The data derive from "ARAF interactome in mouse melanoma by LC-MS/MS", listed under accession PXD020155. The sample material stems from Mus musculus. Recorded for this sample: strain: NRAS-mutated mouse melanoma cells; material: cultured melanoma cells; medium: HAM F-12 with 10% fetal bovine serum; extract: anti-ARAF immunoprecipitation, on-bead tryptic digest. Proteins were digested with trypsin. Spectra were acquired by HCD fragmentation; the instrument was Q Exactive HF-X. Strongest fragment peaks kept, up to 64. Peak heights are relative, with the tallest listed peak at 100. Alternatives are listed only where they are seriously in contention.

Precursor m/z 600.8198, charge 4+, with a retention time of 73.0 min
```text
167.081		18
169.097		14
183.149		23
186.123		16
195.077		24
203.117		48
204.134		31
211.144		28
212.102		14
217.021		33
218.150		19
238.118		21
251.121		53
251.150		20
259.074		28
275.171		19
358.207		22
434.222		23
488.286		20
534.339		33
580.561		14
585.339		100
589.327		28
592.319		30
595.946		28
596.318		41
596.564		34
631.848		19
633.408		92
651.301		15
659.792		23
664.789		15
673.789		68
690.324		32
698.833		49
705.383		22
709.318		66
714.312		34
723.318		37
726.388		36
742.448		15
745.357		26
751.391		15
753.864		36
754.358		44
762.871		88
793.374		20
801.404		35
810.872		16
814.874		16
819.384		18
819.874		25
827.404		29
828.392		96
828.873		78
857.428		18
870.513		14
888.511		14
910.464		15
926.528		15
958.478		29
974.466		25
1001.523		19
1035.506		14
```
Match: QM(+15.99)LGERLFPLIQTMHSNLAGK (strong)
Modified residues: oxidation on M2 | Elemental formula: C105H174N30O30S2 | Precursor mass error: +2.0 ppm | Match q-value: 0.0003 | Source protein: Polyadenylate-binding protein (Pabpc4, Q6PHQ9) | Protein positions: 585-605 | Taxon: Mus musculus | Order taken from the database: Q1-F8, P9-Q12, S16-L18, G20-K21
Peaks accounted for: [(204.134, "y2+"), (275.171, "y3+"), (589.327, "y6+"), (726.388, "y7+"), (857.428, "y8+"), (958.478, "y9+"), (705.383, "y13++"), (186.123, "y2-H2O+"), (212.102, "b2-CH4SO+"), (259.074, "b2-NH3+"), (827.404, "b7-NH3+"), (592.319, "b10-H2O++"), (596.318, "parent-H2O++++"), (596.564, "parent-NH3++++")]